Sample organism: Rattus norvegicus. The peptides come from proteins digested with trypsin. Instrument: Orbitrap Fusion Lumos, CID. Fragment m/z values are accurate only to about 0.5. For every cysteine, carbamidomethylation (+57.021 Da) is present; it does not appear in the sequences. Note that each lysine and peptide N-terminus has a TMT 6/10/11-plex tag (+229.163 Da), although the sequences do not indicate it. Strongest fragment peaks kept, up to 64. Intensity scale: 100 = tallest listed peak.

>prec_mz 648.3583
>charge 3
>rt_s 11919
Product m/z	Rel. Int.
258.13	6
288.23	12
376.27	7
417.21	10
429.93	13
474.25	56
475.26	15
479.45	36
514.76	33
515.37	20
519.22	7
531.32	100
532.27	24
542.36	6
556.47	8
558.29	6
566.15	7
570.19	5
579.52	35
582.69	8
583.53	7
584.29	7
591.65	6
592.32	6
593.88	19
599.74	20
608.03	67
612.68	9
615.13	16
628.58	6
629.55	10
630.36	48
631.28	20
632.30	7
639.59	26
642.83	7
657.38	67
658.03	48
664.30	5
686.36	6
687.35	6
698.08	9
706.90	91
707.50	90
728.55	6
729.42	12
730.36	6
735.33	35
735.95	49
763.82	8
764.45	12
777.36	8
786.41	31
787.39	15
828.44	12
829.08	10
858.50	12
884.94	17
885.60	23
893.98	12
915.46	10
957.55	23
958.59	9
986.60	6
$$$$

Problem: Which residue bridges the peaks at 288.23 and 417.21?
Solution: The gap amounts to 128.98; the matching residue is glutamate (E) at residue mass 129.04.

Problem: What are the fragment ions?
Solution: 288.23 is y2; 417.21 is y3; 474.25 is y4; 531.32 is y5; 630.36 is y6; 729.42 is y7; 786.41 is y8; 915.46 is y9; 986.60 is y10; 858.50 is b6; 429.93 is b6^2+; 957.55 is b7; 479.45 is b7^2+; 514.76 is b8^2+; 579.52 is b9^2+; 608.03 is b10^2+; 657.38 is b11^2+; 706.90 is b12^2+; 735.33 is b13^2+; 763.82 is b14^2+; 828.44 is b15^2+; 884.94 is b16^2+; 698.08 is b12-18^2+; 475.26 is y4 isotope; 532.27 is y5 isotope; 631.28 is y6 isotope; 730.36 is y7 isotope; 958.59 is b7 isotope

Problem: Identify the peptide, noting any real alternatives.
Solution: LSVEEAVAEGVVGGEIR
ID confidence: almost certain